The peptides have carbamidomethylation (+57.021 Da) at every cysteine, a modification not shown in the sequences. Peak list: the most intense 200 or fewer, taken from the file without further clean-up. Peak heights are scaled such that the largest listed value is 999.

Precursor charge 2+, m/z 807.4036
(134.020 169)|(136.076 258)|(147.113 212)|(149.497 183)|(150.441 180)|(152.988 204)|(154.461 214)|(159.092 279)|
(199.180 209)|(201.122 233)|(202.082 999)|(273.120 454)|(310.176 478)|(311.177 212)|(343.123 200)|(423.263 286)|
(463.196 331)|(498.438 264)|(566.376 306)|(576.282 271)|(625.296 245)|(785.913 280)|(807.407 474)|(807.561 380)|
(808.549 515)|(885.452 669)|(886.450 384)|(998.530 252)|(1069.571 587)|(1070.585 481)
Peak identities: 147.113 [y1], 310.176 [y2], 423.263 [y3], 885.452 [y6], 998.530 [y7], 1069.571 [y8], 202.082 [b2], 273.120 [b3], 807.407 [parent(2+)], 463.196 [int(WEF)], 576.282 [int(IWEF)], 136.076 [immonium Y], 159.092 [immonium W], 311.177 [y2 M+1], 886.450 [y6 M+1]
Matches: {"SNANSAAIWEFLYK": "near certain"}
Chemical formula: C75H108N18O22
Monoisotopic mass: 1612.7886 Da
Precursor mass error: +2.5 ppm
Explained intensity: 60%
Backbone bonds with an ion: 8 of 13
Protein: AP-2 complex subunit mu (APM4, Q99186)
Position in protein: 73-86
Species: Saccharomyces cerevisiae
Residues the ladder does not order: S1-N2, N4-A6, W9-F11

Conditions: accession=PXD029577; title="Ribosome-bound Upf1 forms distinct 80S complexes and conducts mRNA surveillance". Biological source: Saccharomyces cerevisiae. Sample conditions: method: Orbitrap Fusion Lumos, C-terminal FLAG tag dataset. The sample was digested using trypsin.